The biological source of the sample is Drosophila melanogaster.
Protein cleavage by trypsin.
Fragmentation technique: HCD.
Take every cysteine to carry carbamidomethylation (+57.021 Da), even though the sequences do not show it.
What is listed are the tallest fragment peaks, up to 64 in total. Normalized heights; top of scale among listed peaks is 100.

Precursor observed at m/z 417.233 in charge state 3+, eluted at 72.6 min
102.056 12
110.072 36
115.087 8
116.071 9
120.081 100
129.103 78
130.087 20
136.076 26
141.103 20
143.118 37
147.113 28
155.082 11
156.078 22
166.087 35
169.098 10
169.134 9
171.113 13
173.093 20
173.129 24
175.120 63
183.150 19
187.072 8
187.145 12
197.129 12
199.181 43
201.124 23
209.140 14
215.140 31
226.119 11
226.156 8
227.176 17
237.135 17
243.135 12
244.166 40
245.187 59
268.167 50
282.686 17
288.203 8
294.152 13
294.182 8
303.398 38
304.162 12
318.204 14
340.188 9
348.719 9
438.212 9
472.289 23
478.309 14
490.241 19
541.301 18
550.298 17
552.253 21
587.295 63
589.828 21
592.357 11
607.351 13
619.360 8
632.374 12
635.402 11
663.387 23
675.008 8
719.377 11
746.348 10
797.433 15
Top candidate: APQRPIPWER (near certain, 99%)
PTMs: none
Elemental formula: C57H88N18O14
Calculated monoisotopic mass: 1248.6727 Da
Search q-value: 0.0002
Source protein: Carboxylic ester hydrolase (alpha-Est7, Q9VIB5)
Neutral mass: 1248.677 Da
Stretches of unproven order: Q3-R4, P5-I6
Matched peaks:
102.056 12 immonium E
110.072 36 none
115.087 8 none
116.071 9 none
120.081 100 none
129.103 78 none
130.087 20 none
136.076 26 none
141.103 20 a2
143.118 37 none
147.113 28 none
155.082 11 none
156.078 22 none
166.087 35 none
169.098 10 b2
169.134 9 none
171.113 13 none
173.093 20 none
173.129 24 none
175.120 63 y1
183.150 19 none
187.072 8 none
187.145 12 none
197.129 12 none
199.181 43 none
201.124 23 none
209.140 14 none
215.140 31 none
226.119 11 none
226.156 8 none
227.176 17 none
237.135 17 none
243.135 12 none
244.166 40 none
245.187 59 none
268.167 50 none
282.686 17 none
288.203 8 none
294.152 13 y4²⁺
294.182 8 none
303.398 38 none
304.162 12 y2
318.204 14 none
340.188 9 none
348.719 9 none
438.212 9 none
472.289 23 none
478.309 14 none
490.241 19 y3
541.301 18 y8²⁺
550.298 17 none
552.253 21 none
587.295 63 y4
589.828 21 y9²⁺
592.357 11 none
607.351 13 none
619.360 8 none
632.374 12 none
635.402 11 none
663.387 23 none
675.008 8 none
719.377 11 none
746.348 10 none
797.433 15 y6